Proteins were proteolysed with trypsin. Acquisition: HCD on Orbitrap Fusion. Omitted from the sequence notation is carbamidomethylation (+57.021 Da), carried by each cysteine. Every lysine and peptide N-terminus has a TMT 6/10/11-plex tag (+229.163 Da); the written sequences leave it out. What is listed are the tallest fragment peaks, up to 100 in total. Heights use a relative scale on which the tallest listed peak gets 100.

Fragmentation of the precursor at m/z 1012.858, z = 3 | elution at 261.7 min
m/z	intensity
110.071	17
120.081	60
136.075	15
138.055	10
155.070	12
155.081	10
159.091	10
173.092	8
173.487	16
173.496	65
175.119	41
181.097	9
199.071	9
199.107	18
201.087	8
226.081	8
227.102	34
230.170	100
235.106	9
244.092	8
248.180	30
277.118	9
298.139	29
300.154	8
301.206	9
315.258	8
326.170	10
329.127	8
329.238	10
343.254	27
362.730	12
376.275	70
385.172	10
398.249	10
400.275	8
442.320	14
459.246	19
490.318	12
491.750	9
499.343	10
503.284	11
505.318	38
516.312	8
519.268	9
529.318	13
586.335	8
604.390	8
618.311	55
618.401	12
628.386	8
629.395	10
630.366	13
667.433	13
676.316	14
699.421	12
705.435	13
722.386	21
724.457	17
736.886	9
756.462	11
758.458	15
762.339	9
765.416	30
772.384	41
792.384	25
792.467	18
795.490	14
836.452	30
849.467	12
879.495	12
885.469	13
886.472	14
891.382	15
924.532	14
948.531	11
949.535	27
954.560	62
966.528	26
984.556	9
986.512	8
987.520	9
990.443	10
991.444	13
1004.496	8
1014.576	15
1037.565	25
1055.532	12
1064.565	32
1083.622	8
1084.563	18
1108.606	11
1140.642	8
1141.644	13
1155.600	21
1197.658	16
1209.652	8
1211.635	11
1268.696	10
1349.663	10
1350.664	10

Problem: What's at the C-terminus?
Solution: R (arginine).

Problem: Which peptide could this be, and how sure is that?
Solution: VLGPAGAECAPTADTQAGWPEVLELVR (0.99)

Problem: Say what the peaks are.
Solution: 175.119 y1, 516.312 y4, 629.395 y5, 954.560 y8, 1140.642 y9, 1197.658 y10, 1268.696 y11, 329.238 b1, 442.320 b2, 499.343 b3, 667.433 b5, 724.457 b6, 795.490 b7, 924.532 b8, 1084.563 b9, 1155.600 b10, 159.091 imm. W, 230.170 cleaved tag
Probably mixed in: ICDPGLTSFEPEALGNLVEGMDFHR, charge 3, m/z 1011.83; its peaks: 459.246 y3, 503.284 b2, 618.311 b3, 772.384 b5, 885.469 b6, 891.382 y7, 986.512 b7, 990.443 y8, 1349.663 b10